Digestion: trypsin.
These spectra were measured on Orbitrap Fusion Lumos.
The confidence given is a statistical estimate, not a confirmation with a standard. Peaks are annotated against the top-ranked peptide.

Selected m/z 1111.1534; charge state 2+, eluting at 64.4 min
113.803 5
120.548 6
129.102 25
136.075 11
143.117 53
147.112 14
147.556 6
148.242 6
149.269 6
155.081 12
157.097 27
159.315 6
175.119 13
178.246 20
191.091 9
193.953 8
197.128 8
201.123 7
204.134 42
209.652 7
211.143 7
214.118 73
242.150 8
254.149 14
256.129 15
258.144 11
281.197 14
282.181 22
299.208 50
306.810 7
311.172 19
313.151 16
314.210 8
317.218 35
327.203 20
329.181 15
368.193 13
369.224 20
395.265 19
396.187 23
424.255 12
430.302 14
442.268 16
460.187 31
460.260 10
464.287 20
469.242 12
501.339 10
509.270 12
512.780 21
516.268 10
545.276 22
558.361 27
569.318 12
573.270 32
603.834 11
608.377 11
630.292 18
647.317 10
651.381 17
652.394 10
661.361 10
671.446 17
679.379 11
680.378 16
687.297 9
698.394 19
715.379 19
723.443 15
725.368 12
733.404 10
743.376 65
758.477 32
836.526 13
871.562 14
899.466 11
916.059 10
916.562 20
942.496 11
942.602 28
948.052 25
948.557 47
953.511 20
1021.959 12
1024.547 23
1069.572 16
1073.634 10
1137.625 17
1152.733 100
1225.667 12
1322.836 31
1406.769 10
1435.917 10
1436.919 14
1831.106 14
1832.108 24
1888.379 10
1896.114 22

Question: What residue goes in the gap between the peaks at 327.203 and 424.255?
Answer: For a gap of 97.052, the match is proline (P), with residue mass 97.053.

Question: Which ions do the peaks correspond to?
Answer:
m/z 147.112: y1 +K
m/z 204.134: y2 +G
m/z 317.218: y3 +I
m/z 430.302: y4 +L
m/z 501.339: y5 +A
m/z 558.361: y6 +G
m/z 671.446: y7 +L
m/z 758.477: y8 +S
m/z 871.562: y9 +I
m/z 942.602: y10 +A
m/z 1152.733: y12 +PI
m/z 1322.836: y14 +GL
m/z 1435.917: y15 +I
m/z 948.052: y20^2+
m/z 157.097: b2 +GV
m/z 214.118: b3 +G
m/z 327.203: b4 +I
m/z 424.255: b5 +P
m/z 899.466: b10
m/z 1069.572: b12 +GL
m/z 299.208: y3-18
m/z 1831.106: y20-64
m/z 916.059: y20-64^2+
m/z 1073.634: y23-18^2+
m/z 129.102: a2
m/z 242.150: int(LGA)
m/z 256.129: int(PGT)
m/z 258.144: int(SLG)
m/z 282.181: int(PIA)
m/z 313.151: int(PGTG)
m/z 314.210: int(ISL)
m/z 329.181: int(SLGA)
m/z 395.265: int(LPIA)
m/z 460.187: int(PGTGM[+15.9949])
m/z 573.270: int(PGTGM[+15.9949]I)
m/z 916.562: y20-64^2+ isotope
m/z 948.557: y20^2+ isotope
m/z 1436.919: y15 isotope
m/z 1832.108: y20-64 isotope

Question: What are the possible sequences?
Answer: GVGIPGTGM[+15.9949]IGLPIAISLGALIGK
Assignment confidence: 90%
Next best: GVGIP[+15.9949]GTGMIGLPIAISLGALIGK (10%)
The peaks do not settle the modification site.